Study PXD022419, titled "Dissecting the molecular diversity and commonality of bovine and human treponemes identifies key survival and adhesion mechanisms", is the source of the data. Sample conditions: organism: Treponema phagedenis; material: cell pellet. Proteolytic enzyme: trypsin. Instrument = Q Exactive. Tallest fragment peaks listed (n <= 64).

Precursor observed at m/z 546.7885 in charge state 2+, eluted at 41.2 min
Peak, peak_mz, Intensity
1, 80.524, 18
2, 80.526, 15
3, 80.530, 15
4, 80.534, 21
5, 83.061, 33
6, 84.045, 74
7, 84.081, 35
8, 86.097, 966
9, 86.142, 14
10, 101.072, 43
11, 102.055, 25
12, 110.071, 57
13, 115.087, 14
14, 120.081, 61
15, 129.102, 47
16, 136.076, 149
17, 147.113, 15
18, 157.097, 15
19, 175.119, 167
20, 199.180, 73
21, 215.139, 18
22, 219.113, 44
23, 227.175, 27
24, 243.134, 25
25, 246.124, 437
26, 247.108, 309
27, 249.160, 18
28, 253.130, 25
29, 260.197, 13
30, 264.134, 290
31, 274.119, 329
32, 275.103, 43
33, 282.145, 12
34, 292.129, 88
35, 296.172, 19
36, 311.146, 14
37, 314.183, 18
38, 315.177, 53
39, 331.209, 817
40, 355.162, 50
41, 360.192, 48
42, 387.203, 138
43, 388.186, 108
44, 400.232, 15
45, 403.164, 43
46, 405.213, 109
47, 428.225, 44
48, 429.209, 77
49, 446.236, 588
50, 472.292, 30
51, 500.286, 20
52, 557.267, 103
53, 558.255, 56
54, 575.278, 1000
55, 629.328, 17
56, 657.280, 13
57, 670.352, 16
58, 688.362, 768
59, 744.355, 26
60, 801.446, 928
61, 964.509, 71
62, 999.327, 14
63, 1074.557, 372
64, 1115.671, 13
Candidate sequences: {"QYLIEN(deam)GVR": "99%"}
PTMs: deamidation on N6; Elemental formula: C48H77N13O16; Calculated monoisotopic mass: 1091.5611 Da; Precursor mass error: +1.2 ppm; Explained intensity: 80%; Bonds covered: 7 of 8; Observed mass: 1091.562 Da; Stretches of unproven order: G7-V8
Labelled peaks: 175.119 = y1, 331.209 = y3, 446.236 = y4, 575.278 = y5, 688.362 = y6, 801.446 = y7, 964.509 = y8, 292.129 = b2, 405.213 = b3, 314.183 = y3-NH3, 428.225 = y4-H2O, 429.209 = y4-NH3, 557.267 = y5-H2O, 558.255 = y5-NH3, 670.352 = y6-H2O, 274.119 = b2-H2O, 275.103 = b2-NH3, 387.203 = b3-H2O, 388.186 = b3-NH3, 500.286 = b4-H2O, 629.328 = b5-H2O, 744.355 = b6-H2O, 101.072 = a1, 264.134 = a2, 129.102 = int(GV-CO), 157.097 = int(GV), 199.180 = int(LI-CO), 215.139 = int(IE-CO), 227.175 = int(LI), 243.134 = int(IE), 84.045 = imm. E-H2O, 86.097 = imm. L/I, 102.055 = imm. E, 136.076 = imm. Y